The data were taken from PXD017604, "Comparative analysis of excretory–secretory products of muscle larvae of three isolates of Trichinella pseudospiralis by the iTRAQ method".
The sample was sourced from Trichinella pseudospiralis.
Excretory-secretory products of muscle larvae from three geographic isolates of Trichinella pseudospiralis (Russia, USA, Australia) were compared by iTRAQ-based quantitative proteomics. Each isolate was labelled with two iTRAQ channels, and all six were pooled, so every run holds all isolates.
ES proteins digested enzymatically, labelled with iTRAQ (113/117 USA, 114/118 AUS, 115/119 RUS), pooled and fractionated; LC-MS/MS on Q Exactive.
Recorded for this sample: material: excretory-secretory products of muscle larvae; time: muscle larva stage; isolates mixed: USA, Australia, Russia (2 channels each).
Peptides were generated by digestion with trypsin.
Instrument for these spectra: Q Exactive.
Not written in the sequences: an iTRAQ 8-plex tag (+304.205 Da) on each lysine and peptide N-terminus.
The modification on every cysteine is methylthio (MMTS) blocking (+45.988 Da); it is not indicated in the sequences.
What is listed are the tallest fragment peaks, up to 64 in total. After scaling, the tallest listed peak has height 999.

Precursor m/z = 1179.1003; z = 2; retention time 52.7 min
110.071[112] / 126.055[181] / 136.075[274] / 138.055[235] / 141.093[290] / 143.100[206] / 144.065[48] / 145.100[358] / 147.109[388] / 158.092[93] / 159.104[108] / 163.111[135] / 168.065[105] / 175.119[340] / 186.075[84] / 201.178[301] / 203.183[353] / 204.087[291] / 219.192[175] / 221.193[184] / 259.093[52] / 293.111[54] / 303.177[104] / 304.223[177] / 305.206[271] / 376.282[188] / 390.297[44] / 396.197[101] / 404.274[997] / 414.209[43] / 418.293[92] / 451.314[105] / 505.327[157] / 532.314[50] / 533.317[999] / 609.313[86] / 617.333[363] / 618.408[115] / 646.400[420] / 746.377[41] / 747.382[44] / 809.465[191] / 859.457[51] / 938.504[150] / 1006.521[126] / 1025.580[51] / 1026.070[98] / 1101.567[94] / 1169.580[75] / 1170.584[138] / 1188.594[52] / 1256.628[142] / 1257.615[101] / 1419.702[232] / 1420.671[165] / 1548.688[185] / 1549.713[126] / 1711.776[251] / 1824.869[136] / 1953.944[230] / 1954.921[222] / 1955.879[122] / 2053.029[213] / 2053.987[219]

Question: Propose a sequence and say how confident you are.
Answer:
* VEIYEYSYFLESVQQR: almost certain, 99%

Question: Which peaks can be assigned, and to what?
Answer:
175.12,y1
303.18,y2
617.33,y5
746.38,y6
859.46,y7
1006.52,y8
1169.58,y9
1256.63,y10
1419.70,y11
1711.78,y13
1824.87,y14
1953.94,y15
404.27,b1
533.32,b2
646.40,b3
809.47,b4
938.50,b5
1101.57,b6
1188.59,b7
158.09,y1-NH3
414.21,y3-NH3
376.28,a1
505.33,a2
618.41,a3
1170.58,parent-NH3++
293.11,internal YE
136.08,imm(Y)

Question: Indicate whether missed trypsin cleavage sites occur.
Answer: None.

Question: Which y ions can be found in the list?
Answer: y1, y2, y5, y6, y7, y8, y9, y10, y11, y13, y14 and y15.

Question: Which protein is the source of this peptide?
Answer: Uncharacterized protein (T4B_10311, A0A0V1JXB4), residues 160 to 175; the same sequence is also encoded elsewhere (other genes: 1).